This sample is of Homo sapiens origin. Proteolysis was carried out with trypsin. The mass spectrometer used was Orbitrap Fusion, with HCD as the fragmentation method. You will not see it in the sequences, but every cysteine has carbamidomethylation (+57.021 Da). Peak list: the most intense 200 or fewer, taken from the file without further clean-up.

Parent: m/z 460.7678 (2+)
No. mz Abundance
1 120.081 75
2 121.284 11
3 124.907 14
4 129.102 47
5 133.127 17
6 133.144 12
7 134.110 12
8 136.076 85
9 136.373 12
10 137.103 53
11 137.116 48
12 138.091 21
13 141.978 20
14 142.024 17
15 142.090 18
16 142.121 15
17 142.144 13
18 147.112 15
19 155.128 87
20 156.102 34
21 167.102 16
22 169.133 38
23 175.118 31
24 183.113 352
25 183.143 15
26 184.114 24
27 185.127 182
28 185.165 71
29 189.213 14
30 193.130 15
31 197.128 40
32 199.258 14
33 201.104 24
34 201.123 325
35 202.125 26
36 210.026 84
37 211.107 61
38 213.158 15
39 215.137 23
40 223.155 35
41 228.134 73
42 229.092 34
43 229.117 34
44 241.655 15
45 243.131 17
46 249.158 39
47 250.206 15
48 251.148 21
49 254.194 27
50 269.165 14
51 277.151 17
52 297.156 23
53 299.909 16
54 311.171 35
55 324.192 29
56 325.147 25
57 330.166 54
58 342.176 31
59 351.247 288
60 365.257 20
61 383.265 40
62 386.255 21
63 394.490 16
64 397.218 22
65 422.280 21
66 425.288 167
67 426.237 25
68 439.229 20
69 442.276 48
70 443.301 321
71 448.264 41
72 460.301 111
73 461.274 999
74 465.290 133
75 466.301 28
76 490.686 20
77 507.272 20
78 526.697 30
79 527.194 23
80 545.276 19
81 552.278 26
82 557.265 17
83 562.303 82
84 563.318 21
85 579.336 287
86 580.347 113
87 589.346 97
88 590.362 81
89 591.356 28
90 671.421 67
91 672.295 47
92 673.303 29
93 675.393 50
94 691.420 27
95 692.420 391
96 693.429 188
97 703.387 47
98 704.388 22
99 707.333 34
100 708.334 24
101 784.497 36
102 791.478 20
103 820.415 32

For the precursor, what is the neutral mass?
919.521 Da = 2 × (m/z − 1.00728).

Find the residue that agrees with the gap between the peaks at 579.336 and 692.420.
A difference of 113.084 is observed; it matches leucine or isoleucine (L/I), residue mass 113.084.

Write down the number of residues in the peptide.
A total of 8 residues.

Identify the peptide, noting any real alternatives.
EVLNNPVK[Label:13C(6)15N(2)]
Estimated probability: 0.99

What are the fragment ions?
y6 692.420; a2 201.123; y3 351.247; y5 579.336; y6 isotope 693.429; y4 465.290; y1 155.128; y5-NH3 562.303; b2-H2O 211.107; y6-NH3 675.393; y1-H2O 137.116; y4-NH3 448.264; internal-NPV 311.171; b2 229.117; internal-LNN 342.176; b3-H2O 324.192; y2 254.194; b5-H2O 552.278; a2 isotope 202.125; y7 791.478; internal-LNNP 439.229

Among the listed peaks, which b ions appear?
b2.

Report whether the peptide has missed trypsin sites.
No missed cleavages.

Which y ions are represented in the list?
y1, y2, y3, y4, y5, y6 and y7.

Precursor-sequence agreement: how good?
Error in ppm: -0.8 (calculated m/z 460.7682).